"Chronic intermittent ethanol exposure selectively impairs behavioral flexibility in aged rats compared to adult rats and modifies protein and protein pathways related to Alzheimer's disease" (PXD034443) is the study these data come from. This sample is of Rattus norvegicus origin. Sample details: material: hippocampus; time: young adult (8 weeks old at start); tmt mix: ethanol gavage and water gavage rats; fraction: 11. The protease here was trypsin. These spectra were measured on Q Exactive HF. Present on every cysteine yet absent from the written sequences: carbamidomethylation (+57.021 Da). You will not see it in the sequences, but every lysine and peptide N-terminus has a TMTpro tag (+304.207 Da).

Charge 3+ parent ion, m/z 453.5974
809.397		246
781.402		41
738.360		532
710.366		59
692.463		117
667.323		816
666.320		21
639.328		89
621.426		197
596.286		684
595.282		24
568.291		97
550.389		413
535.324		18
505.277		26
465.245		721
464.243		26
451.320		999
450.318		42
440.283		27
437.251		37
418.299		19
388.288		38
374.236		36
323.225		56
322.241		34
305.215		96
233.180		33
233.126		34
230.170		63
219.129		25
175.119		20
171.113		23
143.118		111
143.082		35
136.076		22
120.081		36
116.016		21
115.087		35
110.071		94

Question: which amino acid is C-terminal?
Lysine, written K.

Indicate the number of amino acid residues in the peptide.
Residues: 7.

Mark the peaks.
451.320 -> y1 +K; 550.389 -> y2 +V; 621.426 -> y3 +A; 692.463 -> y4 +A; 465.245 -> b1 +C; 596.286 -> b2 +M; 667.323 -> b3 +A; 738.360 -> b4 +A; 809.397 -> b5 +A; 437.251 -> a1; 568.291 -> a2; 639.328 -> a3; 710.366 -> a4; 781.402 -> a5; 115.087 -> internal-AA-28; 143.082 -> internal-AA; 143.118 -> internal-AV-28; 171.113 -> internal-AV; 305.215 -> tag ion

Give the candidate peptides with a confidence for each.
#1 CMAAAVK - confident, 99%

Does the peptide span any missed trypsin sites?
Count: 0.

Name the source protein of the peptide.
3-oxoacyl-[acyl-carrier-protein] synthase, mitochondrial (Oxsm, G3V6R7), residues 324 to 330.